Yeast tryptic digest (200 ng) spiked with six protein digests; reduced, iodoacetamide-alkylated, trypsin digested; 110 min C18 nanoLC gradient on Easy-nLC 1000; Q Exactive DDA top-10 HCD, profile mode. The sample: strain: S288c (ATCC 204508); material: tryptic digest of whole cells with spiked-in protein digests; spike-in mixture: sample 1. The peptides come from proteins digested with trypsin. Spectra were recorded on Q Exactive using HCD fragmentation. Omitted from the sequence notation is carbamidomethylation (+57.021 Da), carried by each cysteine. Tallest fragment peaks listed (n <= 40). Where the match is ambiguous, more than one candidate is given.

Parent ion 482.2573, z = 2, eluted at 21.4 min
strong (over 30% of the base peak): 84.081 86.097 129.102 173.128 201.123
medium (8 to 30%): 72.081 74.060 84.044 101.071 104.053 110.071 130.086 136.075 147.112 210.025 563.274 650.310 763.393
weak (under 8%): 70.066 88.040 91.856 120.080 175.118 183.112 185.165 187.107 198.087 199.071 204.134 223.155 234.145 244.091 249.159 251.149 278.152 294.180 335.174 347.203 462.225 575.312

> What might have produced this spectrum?
TVLSTGGNSK [99%]

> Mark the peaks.
147.112 [y1]; 234.145 [y2]; 462.225 [y5]; 563.274 [y6]; 650.310 [y7]; 763.393 [y8]; 201.123 [b2]; 129.102 [y1-H2O]; 130.086 [y1-NH3]; 183.112 [b2-H2O]; 74.060 [a1]; 173.128 [a2]; 72.081 [immonium V]; 84.081 [immonium K-NH3]; 86.097 [immonium L/I]

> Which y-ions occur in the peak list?
y1, y2, y5, y6, y7 and y8.

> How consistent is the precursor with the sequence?
Calculated m/z 482.2589 implies an error of -3.3 ppm.